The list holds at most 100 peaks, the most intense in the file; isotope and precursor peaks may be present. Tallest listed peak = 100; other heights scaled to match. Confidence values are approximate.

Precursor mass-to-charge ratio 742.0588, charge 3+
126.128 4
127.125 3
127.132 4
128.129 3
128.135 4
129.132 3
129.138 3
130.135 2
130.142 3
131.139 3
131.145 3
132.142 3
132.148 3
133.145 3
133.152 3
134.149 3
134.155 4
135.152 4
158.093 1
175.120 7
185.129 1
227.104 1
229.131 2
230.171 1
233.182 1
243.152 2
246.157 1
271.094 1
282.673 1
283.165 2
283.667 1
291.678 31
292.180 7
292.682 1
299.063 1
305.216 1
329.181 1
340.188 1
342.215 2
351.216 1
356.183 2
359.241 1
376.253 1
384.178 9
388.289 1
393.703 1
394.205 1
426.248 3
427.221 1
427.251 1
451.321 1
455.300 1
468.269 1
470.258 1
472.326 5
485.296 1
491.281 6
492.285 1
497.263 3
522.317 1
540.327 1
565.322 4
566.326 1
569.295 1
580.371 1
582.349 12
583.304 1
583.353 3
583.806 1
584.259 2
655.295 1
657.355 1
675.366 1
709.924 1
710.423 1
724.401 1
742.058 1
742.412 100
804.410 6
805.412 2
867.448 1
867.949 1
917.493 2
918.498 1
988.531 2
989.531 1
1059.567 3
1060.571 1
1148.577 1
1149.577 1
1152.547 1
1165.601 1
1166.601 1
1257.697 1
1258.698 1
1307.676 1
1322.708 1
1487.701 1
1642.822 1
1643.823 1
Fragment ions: y1 175.120; y4 485.296; y4²⁺ 243.152; y5 582.349; y5²⁺ 291.678; y8²⁺ 470.258; y10 1165.601; y10²⁺ 583.304; y12 1307.676; y16²⁺ 867.448; b1 376.253; b2 491.281; b4 675.366; b5 804.410; b6 917.493; b7 988.531; b8 1059.567; b13 1642.822; y1-NH3 158.093; y4-NH3 468.269; y5-NH3 565.322; y5-NH3²⁺ 283.165; y6-H2O²⁺ 340.188; y10-NH3 1148.577; b4-H2O 657.355; precursor³⁺ 742.058; int LA 185.129; int PE 227.104; int PPR 351.216; int PSEL 427.221; int PSELAA 569.295; int PELED 584.259; tag ion 305.216; reporter ion 126.128; reporter ion 127.125; reporter ion 127.132; reporter ion 128.129; reporter ion 128.135; reporter ion 129.132; reporter ion 129.138; reporter ion 130.135; reporter ion 130.142; reporter ion 131.139; reporter ion 131.145; reporter ion 132.142; reporter ion 132.148; reporter ion 133.145; reporter ion 133.152; reporter ion 134.149; reporter ion 134.155; reporter ion 135.152; y5-NH3²⁺ isotope 283.667; y5²⁺ isotope 292.180; y5²⁺ 2nd isotope 292.682; b2 isotope 492.285; y5-NH3 isotope 566.326; y5 isotope 583.353; y10²⁺ isotope 583.806; b5 isotope 805.412; y16²⁺ isotope 867.949; b6 isotope 918.498; b7 isotope 989.531; b8 isotope 1060.571; y10-NH3 isotope 1149.577; y10 isotope 1166.601; b13 isotope 1643.823
Call: (+304.21)-ADPSELAAPELEDPPRGR
How sure: firm
Molecular formula: C89[13C]7H155N25[15N]2O33; Monoisotopic mass: 2223.1456 Da; Share of listed intensity explained: 55%; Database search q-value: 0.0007; Source protein: Calcium uptake protein 3, mitochondrial (Micu3, Q9CTY5); Location: 90-107; Organism: Mus musculus; Order taken from the database: P3-S4, P9-E10, L11-D13, P15-G17

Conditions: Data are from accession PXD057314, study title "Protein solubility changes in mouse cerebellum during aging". Species: Mus musculus. Conditions of this sample: run type: fraction series; material: cerebellum; fraction: 30. Proteins were subjected to digestion with trypsin. The mass spectrometer used was Orbitrap Exploris 480, with HCD as the fragmentation method.